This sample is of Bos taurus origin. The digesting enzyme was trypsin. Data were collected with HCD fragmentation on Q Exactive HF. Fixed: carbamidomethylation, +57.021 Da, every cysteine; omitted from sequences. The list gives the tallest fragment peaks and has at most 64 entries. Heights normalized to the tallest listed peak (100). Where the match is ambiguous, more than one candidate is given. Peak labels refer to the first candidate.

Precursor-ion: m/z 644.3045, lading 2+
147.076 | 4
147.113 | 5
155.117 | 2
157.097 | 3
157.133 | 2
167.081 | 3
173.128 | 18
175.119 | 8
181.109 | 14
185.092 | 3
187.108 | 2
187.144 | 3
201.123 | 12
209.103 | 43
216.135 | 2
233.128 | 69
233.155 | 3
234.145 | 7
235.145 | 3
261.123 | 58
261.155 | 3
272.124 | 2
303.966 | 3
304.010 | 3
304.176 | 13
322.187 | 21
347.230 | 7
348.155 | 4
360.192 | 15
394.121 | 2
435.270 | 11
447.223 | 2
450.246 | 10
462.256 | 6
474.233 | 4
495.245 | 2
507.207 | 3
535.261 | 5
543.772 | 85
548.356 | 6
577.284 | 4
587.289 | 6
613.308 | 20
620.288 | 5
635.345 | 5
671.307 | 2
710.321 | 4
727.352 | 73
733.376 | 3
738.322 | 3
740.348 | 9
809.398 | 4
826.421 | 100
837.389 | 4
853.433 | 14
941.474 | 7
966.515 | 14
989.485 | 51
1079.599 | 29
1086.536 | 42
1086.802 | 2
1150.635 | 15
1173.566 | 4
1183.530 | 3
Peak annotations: no ion series assigned
Leading candidate: unassigned
Precursor neutral mass: 1286.594 Da